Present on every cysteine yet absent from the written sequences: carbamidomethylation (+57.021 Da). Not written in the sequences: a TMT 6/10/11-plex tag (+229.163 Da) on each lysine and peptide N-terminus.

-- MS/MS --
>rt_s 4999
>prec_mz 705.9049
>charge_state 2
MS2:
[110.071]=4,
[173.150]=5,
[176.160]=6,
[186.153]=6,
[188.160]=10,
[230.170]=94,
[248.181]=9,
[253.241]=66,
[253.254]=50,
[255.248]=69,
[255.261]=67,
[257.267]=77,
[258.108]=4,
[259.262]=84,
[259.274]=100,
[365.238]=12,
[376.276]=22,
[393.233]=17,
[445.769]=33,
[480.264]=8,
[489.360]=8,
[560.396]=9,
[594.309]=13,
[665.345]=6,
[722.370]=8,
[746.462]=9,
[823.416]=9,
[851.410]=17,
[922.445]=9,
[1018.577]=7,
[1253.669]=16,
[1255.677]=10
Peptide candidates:
* YSNAGEALK (prob. 0.99)
PTMs: only the fixed ones | Calculated monoisotopic mass: 1409.7920 Da | Precursor error: +2.3 ppm | Explained intensity: 29% | Source protein: carbonic anhydrase (MGAL_10B080306, A0A8B6EZE4) | Taxon: Mytilus galloprovincialis | Observed mass: 1409.795 Da | Stretches of unproven order: none
Annotated peaks:
m/z 230.170: tag ion
m/z 365.238: a(1)
m/z 376.276: y(1)
m/z 393.233: b(1)
m/z 480.264: b(2)
m/z 489.360: y(2)
m/z 560.396: y(3)
m/z 594.309: b(3)
m/z 665.345: b(4)
m/z 722.370: b(5)
m/z 746.462: y(5)
m/z 823.416: a(6)
m/z 851.410: b(6)
m/z 922.445: b(7)
m/z 1018.577: y(8)

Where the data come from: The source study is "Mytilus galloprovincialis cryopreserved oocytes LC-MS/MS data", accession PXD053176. Source organism: Mytilus galloprovincialis. Recorded for this sample: material: oocytes; multiplexed conditions: seawater control, DMSO 1.5 M, ethylene glycol 1.5 M, each cryoprotectant with flash freezing or monitored slow freezing; fraction: 4. Digestion enzyme: trypsin. The experiment used LTQ Orbitrap Elite as its mass spectrometer.